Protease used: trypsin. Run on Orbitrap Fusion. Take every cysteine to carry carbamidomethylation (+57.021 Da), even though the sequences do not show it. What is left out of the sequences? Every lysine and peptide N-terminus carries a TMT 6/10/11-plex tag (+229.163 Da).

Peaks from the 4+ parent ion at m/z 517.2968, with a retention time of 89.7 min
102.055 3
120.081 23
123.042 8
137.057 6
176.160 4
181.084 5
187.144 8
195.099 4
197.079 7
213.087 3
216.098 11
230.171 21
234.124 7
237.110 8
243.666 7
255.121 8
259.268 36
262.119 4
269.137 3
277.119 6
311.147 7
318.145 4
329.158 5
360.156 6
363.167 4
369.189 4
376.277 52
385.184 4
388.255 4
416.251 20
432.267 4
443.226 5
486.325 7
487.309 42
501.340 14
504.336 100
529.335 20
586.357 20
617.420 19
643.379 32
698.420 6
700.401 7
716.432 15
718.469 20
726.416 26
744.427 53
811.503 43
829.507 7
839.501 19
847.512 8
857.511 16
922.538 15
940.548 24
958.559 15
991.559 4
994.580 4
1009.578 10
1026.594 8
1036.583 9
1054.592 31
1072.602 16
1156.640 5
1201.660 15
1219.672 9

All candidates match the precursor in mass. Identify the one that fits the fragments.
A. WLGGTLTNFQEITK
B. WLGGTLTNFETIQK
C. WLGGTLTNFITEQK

Answer B: WLGGTLTNFETIQK.

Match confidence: almost certain, 99%
Peak labels: 504.336 is y2, 744.427 is b5, 376.277 is y1, 487.309 is y2-NH3, 643.379 is b4, 1054.592 is b8-H2O, 726.416 is b5-H2O, 940.548 is b7-H2O, 120.081 is immonium F, 230.171 is cleaved tag, 529.335 is b2, 718.469 is y4, 416.251 is b1, 586.357 is b3, 617.420 is y3, 839.501 is b6-H2O, 857.511 is b6, 1072.602 is b8, 716.432 is a5, 958.559 is b7, 1201.660 is b9-H2O, 501.340 is a2, 216.098 is internal-TN, 1219.672 is b9, 847.512 is y5, 829.507 is y5-H2O, 234.124 is internal-NF-CO, 486.325 is y2-H2O, 277.119 is internal-FE, 262.119 is internal-NF, 388.255 is a1, 363.167 is internal-TNF, 994.580 is y6, 102.055 is immonium E